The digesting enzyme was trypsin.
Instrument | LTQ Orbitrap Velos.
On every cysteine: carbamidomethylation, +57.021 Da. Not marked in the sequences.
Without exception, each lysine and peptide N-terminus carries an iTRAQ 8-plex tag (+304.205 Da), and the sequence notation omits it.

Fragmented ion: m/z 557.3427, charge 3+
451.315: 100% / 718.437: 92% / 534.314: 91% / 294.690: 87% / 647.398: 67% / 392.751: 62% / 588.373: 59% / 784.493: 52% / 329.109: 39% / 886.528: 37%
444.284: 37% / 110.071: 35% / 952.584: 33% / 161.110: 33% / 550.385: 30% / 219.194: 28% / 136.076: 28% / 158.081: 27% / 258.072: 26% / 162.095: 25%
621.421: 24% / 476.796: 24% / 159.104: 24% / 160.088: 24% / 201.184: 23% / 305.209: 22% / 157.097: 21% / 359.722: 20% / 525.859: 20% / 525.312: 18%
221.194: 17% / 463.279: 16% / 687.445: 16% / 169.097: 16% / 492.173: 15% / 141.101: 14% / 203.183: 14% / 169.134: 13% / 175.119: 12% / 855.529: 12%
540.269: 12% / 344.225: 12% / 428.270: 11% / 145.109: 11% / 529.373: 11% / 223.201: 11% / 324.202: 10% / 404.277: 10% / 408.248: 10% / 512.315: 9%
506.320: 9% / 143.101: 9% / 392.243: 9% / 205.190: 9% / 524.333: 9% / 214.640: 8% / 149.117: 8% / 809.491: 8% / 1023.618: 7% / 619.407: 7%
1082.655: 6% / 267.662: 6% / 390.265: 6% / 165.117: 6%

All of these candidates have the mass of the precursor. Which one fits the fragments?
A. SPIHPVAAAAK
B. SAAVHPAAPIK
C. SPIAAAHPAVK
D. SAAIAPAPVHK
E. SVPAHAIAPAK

D - SAAIAPAPVHK. How many b and y ions match? 2 for A, 4 for B, 7 for C, 20 for D and 6 for E.

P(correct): 99%
Annotated peaks:
mz,ion
451.315,y1
588.373,y2
294.690,y2^2+
687.445,y3
344.225,y3^2+
784.493,y4
392.751,y4^2+
855.529,y5
428.270,y5^2+
952.584,y6
476.796,y6^2+
1023.618,y7
512.315,y7^2+
392.243,b1
463.279,b2
534.314,b3
647.398,b4
718.437,b5
886.528,b7
1082.655,b9
506.320,a3
619.407,a4
141.101,int(AP-CO)
169.097,int(AP)
110.071,Imm-H
305.209,intact tag